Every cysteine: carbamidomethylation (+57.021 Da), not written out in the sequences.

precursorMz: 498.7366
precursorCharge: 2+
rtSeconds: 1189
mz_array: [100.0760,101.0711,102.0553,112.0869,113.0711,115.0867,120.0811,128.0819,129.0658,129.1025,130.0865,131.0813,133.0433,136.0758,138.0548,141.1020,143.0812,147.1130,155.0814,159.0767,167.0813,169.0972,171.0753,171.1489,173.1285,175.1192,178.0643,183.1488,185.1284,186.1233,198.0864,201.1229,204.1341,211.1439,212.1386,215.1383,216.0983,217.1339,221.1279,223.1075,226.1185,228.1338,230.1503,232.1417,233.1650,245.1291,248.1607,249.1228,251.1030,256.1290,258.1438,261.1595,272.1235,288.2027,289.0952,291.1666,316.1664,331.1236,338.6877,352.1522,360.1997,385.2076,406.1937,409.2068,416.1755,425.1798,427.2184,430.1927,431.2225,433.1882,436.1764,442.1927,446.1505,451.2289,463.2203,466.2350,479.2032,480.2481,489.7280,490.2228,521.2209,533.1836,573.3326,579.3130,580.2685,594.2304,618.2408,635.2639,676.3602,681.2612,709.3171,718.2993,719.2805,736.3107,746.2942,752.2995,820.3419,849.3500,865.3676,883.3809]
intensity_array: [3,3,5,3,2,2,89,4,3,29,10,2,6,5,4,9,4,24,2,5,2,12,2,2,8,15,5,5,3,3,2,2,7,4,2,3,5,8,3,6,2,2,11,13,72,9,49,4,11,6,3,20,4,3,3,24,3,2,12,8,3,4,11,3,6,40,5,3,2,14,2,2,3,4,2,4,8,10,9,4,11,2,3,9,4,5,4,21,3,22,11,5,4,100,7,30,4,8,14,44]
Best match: IFTNDDSGK
Conf.: very strong
Runners-up: none close
Elemental formula: C42H65N11O17; Calculated mass: 995.4560 Da; Precursor mass error: +2.7 ppm; Explained intensity: 53%; Backbone bonds with an ion: 8 of 8; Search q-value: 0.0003; From protein: D-aminoacyl-tRNA deacylase (Mp_1g09330, A0AAF6AN85); Protein positions: 54-62; Residues whose order the peaks leave open: none
Assignments: 736.3107 y7, 120.0811 F immonium, 233.1650 a2, 883.3809 y8, 129.1025 y1-H2O, 291.1666 y3, 147.1130 y1, 635.2639 y6, 261.1595 b2, 433.1882 y8-H2O(2+), 865.3676 y8-H2O, 521.2209 y5, 406.1937 y4, 130.0865 y1-NH3, 489.7280 prec-H2O(2+), 204.1341 y2, 216.0983 int TN, 718.2993 y7-H2O, 249.1228 int FT, 719.2805 y7-NH3, 490.2228 prec-NH3(2+), 618.2408 y6-NH3, 221.1279 int FT-CO, 186.1233 y2-H2O, 446.1505 int TNDD, 331.1236 int TND, 442.1927 y8(2+), 198.0864 int TN-H2O

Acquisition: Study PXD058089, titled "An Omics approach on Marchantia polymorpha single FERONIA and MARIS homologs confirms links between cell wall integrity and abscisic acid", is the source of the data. The origin of the sample is Marchantia polymorpha. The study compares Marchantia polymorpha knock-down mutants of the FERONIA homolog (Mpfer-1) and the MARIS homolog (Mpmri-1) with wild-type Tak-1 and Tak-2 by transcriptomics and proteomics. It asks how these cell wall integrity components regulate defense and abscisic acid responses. The sample: run type: fraction series; material: thallus with rhizoids; pooled conditions: Tak-1, Tak-2, Mpfer-1, Mpmri-1; extract: strong cation exchange fractionation; fraction: SCX fraction 5. Proteins were digested with trypsin. Fragmentation was carried out by HCD, with Q Exactive Plus as the instrument.